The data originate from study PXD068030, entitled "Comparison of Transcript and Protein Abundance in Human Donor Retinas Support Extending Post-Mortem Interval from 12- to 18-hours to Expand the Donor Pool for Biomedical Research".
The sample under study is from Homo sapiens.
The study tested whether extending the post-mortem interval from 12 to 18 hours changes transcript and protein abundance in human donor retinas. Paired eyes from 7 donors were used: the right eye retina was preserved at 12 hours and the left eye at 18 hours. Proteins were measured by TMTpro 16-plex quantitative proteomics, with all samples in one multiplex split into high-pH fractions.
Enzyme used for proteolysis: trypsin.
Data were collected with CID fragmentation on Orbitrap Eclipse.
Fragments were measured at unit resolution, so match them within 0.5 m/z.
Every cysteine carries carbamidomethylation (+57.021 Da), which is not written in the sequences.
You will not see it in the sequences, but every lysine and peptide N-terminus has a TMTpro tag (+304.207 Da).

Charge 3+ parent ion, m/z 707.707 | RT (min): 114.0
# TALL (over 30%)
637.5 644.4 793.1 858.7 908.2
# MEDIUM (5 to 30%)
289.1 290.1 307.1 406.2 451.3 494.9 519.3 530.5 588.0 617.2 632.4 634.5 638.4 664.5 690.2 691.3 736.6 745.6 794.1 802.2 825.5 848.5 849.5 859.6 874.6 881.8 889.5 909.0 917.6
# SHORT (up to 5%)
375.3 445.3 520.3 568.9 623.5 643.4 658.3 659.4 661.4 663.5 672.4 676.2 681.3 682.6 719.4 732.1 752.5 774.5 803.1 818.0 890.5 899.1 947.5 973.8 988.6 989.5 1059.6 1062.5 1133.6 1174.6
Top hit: ELNIDVADVESLLVQC
Assignment confidence: 0.99
Formula: C85[13C]7H154N20[15N]2O32S
Theoretical neutral mass: 2120.0996 Da
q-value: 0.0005
Protein: COP9 signalosome complex subunit 2 (COPS2, P61201)
Residues: 377-392
Taxon: Homo sapiens
Peptide ends: one end was not made by the enzyme
Order not fixed by the main ion series: E1-N3, Q15-C16
Ions assigned: 908.2 = b14(2+) | 858.7 = b13(2+) | 644.4 = b3-NH3 | 793.1 = b12-H2O(2+) | 637.5 = b9(2+) | 494.9 = b6(2+) | 530.5 = b7(2+) | 588.0 = b8(2+) | 802.2 = b12(2+) | 848.5 = y7 | 519.3 = y4 | 736.6 = b11-H2O(2+) | 307.1 = y2 | 632.4 = y5 | 406.2 = y3 | 290.1 = y2-NH3 | 889.5 = b5 | 289.1 = y2-H2O | 661.4 = b3 | 774.5 = b4 | 988.6 = b6 | 890.5 = b5+i | 643.4 = b3-H2O | 1059.6 = b7 | 719.4 = y6 | 947.5 = y8 | 1133.6 = y10 | 1062.5 = y9 | 520.3 = y4+i | 989.5 = b6+i | 1174.6 = b8